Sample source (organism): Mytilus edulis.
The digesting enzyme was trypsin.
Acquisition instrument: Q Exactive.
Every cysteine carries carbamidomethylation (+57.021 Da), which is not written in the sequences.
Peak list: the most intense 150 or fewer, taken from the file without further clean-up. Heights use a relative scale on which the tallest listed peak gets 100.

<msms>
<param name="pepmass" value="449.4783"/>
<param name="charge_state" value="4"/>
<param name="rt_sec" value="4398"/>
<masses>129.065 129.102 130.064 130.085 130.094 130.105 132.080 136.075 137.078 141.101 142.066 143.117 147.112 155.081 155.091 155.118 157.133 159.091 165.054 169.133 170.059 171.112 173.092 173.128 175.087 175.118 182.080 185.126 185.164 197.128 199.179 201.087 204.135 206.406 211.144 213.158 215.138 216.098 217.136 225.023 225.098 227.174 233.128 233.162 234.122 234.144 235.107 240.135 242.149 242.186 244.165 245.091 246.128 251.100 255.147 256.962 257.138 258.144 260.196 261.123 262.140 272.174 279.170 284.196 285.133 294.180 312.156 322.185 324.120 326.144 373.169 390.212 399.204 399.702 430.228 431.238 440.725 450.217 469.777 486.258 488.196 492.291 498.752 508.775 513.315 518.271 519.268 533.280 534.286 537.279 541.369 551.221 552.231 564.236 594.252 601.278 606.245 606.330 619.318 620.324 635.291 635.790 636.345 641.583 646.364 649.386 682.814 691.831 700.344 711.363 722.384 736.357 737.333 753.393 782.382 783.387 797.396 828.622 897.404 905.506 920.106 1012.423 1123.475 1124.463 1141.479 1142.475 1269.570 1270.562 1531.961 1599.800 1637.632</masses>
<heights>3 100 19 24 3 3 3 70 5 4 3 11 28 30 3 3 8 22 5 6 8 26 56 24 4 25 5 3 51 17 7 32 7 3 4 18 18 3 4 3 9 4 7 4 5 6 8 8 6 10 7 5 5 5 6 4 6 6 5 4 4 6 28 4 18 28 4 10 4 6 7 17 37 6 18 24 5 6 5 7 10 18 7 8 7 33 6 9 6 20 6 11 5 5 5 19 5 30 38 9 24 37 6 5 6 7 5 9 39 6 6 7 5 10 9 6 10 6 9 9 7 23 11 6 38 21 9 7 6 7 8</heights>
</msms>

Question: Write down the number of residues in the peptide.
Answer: The peptide is 15 residues long.

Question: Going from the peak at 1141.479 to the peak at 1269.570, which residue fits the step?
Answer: The distance between the peaks is 128.091, which fits the residue mass of lysine (K), 128.095.

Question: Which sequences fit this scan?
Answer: AELVIKEDDYTSHFK
Confidence in the match: 99%

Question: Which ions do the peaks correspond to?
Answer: 129.102 is y(1)-H2O | 130.085 is y(1)-NH3 | 136.075 is immonium Y | 137.078 is immonium Y+i | 147.112 is y(1) | 173.092 is a(2) | 201.087 is b(2) | 294.180 is y(2) | 326.144 is int TSH | 373.169 is int KED | 431.238 is y(3) | 486.258 is int IKED | 488.196 is int KEDD | 498.752 is b(9)-NH3^2 | 518.271 is y(4) | 619.318 is y(5) | 620.324 is y(5)+i | 635.291 is y(10)^2 | 635.790 is y(10)^2+i | 691.831 is y(11)^2 | 782.382 is y(6) | 783.387 is y(6)+i | 897.404 is y(7) | 1012.423 is y(8) | 1123.475 is y(9)-H2O | 1141.479 is y(9) | 1142.475 is y(9)+i | 1269.570 is y(10)

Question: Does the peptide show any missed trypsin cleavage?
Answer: Uncut after K6; total 1.

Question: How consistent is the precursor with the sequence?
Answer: The calculated value is m/z 449.4782, and the resulting error is +0.3 ppm.

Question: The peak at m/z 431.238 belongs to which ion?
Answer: Peak at m/z 431.238, assigned y(3): the last 3 residues (HFK), charge 1+.